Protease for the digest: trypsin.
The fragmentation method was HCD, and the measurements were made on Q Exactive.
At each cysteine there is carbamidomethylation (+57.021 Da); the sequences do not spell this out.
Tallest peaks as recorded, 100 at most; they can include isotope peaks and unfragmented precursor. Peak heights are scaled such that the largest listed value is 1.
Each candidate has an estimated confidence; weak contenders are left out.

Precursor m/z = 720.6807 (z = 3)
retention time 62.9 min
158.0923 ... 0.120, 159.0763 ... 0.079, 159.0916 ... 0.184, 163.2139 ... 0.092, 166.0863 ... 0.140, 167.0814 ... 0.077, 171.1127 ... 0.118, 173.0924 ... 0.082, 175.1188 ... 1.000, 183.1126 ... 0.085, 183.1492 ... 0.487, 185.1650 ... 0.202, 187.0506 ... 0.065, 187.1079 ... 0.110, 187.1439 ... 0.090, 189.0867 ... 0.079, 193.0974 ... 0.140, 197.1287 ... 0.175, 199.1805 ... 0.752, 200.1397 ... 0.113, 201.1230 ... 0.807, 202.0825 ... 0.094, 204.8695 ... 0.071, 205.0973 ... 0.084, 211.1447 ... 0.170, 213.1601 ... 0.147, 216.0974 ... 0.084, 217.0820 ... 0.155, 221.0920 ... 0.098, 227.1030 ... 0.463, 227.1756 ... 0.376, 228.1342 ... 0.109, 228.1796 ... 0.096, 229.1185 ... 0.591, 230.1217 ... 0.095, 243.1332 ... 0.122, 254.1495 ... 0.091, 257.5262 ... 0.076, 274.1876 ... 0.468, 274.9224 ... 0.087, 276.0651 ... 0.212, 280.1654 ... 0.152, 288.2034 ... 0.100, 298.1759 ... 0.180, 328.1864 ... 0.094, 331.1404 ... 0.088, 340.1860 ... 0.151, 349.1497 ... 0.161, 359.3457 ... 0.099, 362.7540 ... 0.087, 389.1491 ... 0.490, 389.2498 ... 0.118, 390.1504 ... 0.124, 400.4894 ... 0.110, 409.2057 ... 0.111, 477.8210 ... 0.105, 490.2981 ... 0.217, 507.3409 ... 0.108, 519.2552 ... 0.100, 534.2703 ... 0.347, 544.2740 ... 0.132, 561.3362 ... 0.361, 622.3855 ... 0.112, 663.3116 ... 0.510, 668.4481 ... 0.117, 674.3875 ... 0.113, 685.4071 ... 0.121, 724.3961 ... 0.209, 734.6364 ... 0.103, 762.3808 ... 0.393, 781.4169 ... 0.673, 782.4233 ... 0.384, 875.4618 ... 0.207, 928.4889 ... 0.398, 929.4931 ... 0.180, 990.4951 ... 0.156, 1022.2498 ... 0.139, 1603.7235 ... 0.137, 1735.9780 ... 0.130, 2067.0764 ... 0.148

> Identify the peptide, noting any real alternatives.
CDLVDDPELIDLVEMEVR, very high

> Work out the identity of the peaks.
y1 (175.12), y2 (274.19), y4 (534.27), y5 (663.31), y6 (762.38), y7 (875.46), y8 (990.50), b2 (276.07), b3 (389.15), y1-NH3 (158.09), internal-DLV (328.19), internal-PEL (340.19), b3 iso1 (390.15)

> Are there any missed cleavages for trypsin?
No site was missed.

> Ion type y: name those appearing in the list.
y1, y2, y4, y5, y6, y7 and y8.